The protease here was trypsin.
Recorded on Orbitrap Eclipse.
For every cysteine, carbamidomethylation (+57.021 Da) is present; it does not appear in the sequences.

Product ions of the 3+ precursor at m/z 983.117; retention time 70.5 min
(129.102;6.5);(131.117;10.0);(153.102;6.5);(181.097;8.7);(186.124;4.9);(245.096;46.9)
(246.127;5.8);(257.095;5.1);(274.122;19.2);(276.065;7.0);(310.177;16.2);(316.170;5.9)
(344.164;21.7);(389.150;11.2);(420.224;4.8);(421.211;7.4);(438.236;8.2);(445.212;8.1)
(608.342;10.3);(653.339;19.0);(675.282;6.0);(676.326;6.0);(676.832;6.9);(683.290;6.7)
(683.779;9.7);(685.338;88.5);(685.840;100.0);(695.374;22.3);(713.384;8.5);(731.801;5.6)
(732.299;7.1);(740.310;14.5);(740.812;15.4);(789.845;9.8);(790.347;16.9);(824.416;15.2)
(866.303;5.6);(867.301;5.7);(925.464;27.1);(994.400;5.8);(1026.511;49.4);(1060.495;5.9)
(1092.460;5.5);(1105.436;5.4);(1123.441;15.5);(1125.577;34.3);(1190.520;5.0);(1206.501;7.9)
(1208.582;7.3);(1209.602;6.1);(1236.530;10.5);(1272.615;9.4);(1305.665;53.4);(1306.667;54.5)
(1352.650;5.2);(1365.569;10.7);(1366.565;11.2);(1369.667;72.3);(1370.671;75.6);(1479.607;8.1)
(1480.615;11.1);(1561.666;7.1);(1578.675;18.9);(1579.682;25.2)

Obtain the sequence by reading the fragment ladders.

The precursor at m/z 983.117, charge 3+, has a neutral mass of 2946.329 Da.

Start at 19.018 (water plus a proton) and follow the y series from the C-terminus:
y2 310.177: +291.159 = tentatively K + Y, order unknown
y3 438.236: +128.059 = Q
y5 608.342: +170.106 = tentatively A + V, or G + L/I, order unknown
y6 695.374: +87.032 = S
y7 824.416: +129.042 = E
y8 925.464: +101.048 = T
y9 1026.511: +101.047 = T
y10 1125.577: +99.066 = V
y11 1272.615: +147.038 = M(+15.99)
y12 1369.667: +97.052 = P
The last y ion falls 1577.67 short of MH+, which corresponds to an open gap

Take a proton (1.007) as the start and read the b series from the N-terminus:
b2 274.122: +273.115 = tentatively C(+57.02) + L/I, or S + W, order unknown
b3 389.150: +115.028 = D
b? 866.303: +477.153 = an open gap
b? 994.400: +128.097 = K
b? 1123.441: +129.041 = E
b? 1236.530: +113.089 = L/I
b? 1365.569: +129.039 = E
b? 1479.607: +114.038 = N
b? 1578.675: +99.068 = V

Putting the steps together: {273.115}D{477.153}KELENVPM[Oxidation]VTTES{170.106}Q{291.159}. This is not a full sequence. Mass does not tell L from I, so L stands for either.

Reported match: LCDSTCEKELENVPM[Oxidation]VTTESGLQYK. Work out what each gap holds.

The gap of 273.115 is LC[Carbamidomethyl], calculated 273.115.
The gap of 477.153 is STC[Carbamidomethyl]E, calculated 477.153.
The gap of 170.106 is GL, calculated 170.106.
The gap of 291.159 is YK, calculated 291.158.
Calculated mass 2946.330 Da; observed 2946.329 Da.

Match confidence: firm, 99%
Peaks accounted for: 685.840 y12²⁺ iso1; 685.338 y12²⁺; 1370.671 y12 iso1; 1369.667 y12; 1306.667 y12-CH4SO iso1; 1305.665 y12-CH4SO; 1026.511 y9; 245.096 PM[Oxidation] internal; 1125.577 y10; 925.464 y8; 1579.682 b13 iso1; 695.374 y6; 344.164 VPM[Oxidation] internal; 274.122 b2; 653.339 y12-CH4SO²⁺; 1578.675 b13; 790.347 b13²⁺ iso1; 310.177 y2; 1123.441 b9; 740.812 b12²⁺ iso1; 824.416 y7; 740.310 b12²⁺; 1366.565 b11 iso1; 389.150 b3; 1480.615 b12 iso1; 1365.569 b11; 1236.530 b10; 608.342 y5; 789.845 b13²⁺; 1272.615 y11; 438.236 y3; 1479.607 b12; 445.212 PM[Oxidation]VT internal; 421.211 y3-NH3; 1561.666 b13-NH3; 732.299 b12-NH3²⁺ iso1; 276.065 CD internal; 683.290 b11²⁺; 129.102 y1-H2O; 994.400 b8; 246.127 a2; 867.301 b7 iso1; 866.303 b7; 731.801 b12-NH3²⁺; 1105.436 b9-H2O; 1352.650 y12-NH3; 420.224 y3-H2O